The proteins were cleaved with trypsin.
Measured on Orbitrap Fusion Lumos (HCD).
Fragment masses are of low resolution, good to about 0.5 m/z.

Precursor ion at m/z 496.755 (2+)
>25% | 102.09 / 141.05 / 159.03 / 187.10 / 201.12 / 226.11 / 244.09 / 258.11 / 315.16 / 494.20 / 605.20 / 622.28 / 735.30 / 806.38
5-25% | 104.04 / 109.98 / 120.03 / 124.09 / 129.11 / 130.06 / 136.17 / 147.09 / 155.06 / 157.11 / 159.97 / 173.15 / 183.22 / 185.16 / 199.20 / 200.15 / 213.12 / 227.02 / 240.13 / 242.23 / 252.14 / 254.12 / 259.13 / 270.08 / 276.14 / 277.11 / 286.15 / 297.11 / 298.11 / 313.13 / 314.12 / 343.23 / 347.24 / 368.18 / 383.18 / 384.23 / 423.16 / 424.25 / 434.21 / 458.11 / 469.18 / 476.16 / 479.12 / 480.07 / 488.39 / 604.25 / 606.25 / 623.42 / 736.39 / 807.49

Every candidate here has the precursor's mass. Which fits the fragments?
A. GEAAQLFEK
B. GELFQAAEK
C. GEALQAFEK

C, peptide GEALQAFEK. Matched ions (b and y): 8 for A, 5 for B and 10 for C.

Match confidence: confident, 99%
Interpreted peaks:
b2: 187.10
a2: 159.03
y7: 806.38
b3: 258.11
y5: 622.28
y6: 735.30
y4: 494.20
y7 iso1: 807.49
y3: 423.16
y1-18: 129.11
y1: 147.09
y6 iso1: 736.39
y2: 276.14
y5 iso1: 623.42
y5-18: 604.25
immonium F: 120.03
y6^2: 368.18
y3 iso1: 424.25
b3-18: 240.13
a4: 343.23